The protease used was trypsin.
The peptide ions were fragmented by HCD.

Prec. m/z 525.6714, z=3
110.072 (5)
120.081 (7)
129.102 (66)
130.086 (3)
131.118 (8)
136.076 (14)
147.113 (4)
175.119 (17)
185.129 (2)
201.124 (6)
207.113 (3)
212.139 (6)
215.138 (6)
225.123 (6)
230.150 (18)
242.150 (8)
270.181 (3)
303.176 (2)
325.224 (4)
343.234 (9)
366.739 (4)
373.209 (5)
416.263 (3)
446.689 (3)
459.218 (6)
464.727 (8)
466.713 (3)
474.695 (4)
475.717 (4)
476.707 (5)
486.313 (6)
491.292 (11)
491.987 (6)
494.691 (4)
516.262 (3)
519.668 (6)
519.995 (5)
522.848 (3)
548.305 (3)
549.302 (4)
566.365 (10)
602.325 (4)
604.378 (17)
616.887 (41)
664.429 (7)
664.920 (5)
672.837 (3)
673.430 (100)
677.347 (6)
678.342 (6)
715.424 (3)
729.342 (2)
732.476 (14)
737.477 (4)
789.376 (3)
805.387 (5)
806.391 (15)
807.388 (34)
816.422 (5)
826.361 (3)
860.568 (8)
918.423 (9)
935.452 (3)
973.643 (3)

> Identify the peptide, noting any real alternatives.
{"TKLTSALKKLSTKR": 0.99}

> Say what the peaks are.
673.430 -> y_12++, 616.887 -> y_11++, 230.150 -> b_2, 175.119 -> y_1, 604.378 -> y_5, 732.476 -> y_6, 491.292 -> y_4, 566.365 -> y_10++, 343.234 -> b_3, 860.568 -> y_7, 664.429 -> y_12-H2O++, 519.668 -> precursor-H2O+++, 486.313 -> b_9++, 491.987 -> y_13+++, 212.139 -> b_2-H2O, 215.138 -> int. LT, 201.124 -> int. LS, 519.995 -> precursor-NH3+++, 664.920 -> y_12-NH3++, 373.209 -> int. LTSA, 325.224 -> b_3-H2O, 737.477 -> y_13++, 366.739 -> y_6++, 522.848 -> y_9++, 973.643 -> y_8, 185.129 -> int. AL